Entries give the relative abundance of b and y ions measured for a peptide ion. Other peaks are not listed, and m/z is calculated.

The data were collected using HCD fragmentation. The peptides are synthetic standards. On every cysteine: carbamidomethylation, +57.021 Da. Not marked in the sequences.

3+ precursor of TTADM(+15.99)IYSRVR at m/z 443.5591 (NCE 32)
'175.1190' '428' [y1]
'203.1026' '321' [b2]
'274.1874' '71' [y2]
'340.6956' '143' [y5(2+)]
'397.2376' '178' [y6(2+)]
'470.7553' '500' [y7(2+)]
'517.3205' '107' [y4]
'528.2687' '606' [y8(2+)]
'563.7873' '999' [y9(2+)]
'614.3112' '392' [y10(2+)]
'680.3839' '178' [y5]
'793.4679' '36' [y6]

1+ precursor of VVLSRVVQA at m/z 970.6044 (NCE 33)
'199.1441' '436' [b2]
'218.1135' '239' [y2]
'312.2282' '310' [b3]
'317.1819' '84' [y3]
'399.2602' '141' [b4]
'555.3613' '999' [b5]
'572.3515' '127' [y5]
'654.4297' '267' [b6]
'659.3835' '183' [y6]
'753.4981' '295' [b7]
'881.5567' '732' [b8]

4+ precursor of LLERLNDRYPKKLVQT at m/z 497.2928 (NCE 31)
'120.0655' '269' [y1]
'227.1754' '107' [b2]
'248.1241' '54' [y2]
'488.7949' '64' [y8(2+)]
'505.7907' '32' [b8(2+)]
'509.6316' '54' [b12(3+)]
'544.3177' '43' [y13(3+)]
'547.3262' '97' [b13(3+)]
'566.8455' '21' [y9(2+)]
'580.3491' '290' [b14(3+)]
'587.3224' '838' [b9(2+)]
'623.0353' '301' [b15(3+)]
'624.3589' '21' [y10(2+)]
'625.0267' '999' [y15(3+)]
'699.8962' '54' [b11(2+)]
'763.9437' '75' [b12(2+)]
'820.4858' '32' [b13(2+)]
'854.4730' '32' [b7]
'870.0200' '11' [b14(2+)]

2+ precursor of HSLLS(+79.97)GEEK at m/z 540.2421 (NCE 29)
'147.1128' '739' [y1]
'225.0982' '999' [b2]
'276.1554' '739' [y2]
'338.1823' '280' [b3]
'451.2664' '170' [b4]
'462.2195' '200' [y4]
'804.3287' '90' [b7]
'933.3713' '90' [b8]
'942.4180' '260' [y8]